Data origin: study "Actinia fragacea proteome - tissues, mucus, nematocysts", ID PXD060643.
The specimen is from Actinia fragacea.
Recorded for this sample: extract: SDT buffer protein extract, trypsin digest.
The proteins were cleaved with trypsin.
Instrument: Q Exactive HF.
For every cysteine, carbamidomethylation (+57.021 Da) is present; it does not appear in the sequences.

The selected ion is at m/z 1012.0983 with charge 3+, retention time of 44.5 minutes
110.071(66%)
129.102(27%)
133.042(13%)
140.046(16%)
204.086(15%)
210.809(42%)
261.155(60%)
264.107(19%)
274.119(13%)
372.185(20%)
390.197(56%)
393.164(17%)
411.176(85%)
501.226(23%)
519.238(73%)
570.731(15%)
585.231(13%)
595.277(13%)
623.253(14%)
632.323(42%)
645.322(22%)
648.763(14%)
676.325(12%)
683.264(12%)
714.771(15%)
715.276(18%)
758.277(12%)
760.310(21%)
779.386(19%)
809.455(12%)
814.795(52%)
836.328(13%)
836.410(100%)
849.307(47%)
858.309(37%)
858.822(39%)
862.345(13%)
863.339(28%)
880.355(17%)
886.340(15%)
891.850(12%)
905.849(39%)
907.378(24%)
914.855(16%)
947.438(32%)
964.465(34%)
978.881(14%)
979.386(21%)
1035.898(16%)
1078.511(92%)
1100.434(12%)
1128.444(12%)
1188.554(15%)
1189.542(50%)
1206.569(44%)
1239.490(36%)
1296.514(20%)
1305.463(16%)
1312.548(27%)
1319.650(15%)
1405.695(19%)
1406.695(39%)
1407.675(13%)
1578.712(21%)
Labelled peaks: 110.071 is immonium H, 129.102 is y1-H2O+, 133.042 is immonium C(cam), 261.155 is y3+, 274.119 is b2+, 372.185 is y4-H2O+, 390.197 is y4+, 393.164 is b3-H2O+, 411.176 is b3+, 501.226 is y5-H2O+, 519.238 is y5+, 595.277 is y11-NH3++, 623.253 is b5+, 632.323 is y6+, 648.763 is b11++, 760.310 is b6+, 779.386 is y7+, 814.795 is b14++, 836.410 is y8+, 849.307 is b15-H2O++, 858.309 is b15++, 905.849 is b16-H2O++, 907.378 is b7+, 914.855 is b16++, 947.438 is y9-NH3+, 964.465 is y9+, 978.881 is b17++, 979.386 is b17++ M+1, 1035.898 is b18++, 1078.511 is y10+, 1128.444 is b20++, 1188.554 is y11-H2O+, 1189.542 is y11-NH3+, 1206.569 is y11+, 1239.490 is b10+, 1296.514 is b11+, 1312.548 is y24++, 1319.650 is y12+, 1406.695 is y13+, 1578.712 is y15+
Potential peptides:
* SWHPDHFTCAGCGDSLQNQGFIEEGGK (0.99)
Modifications: only the fixed ones
Formula: C129H184N38O44S2
Theoretical neutral mass: 3033.2770 Da
Cleavages seen: 19 of 26
Neutral mass: 3033.273 Da
Residues whose order the peaks leave open: S1-W2, P4-D5, T8-A10, G13-D14, G25-K27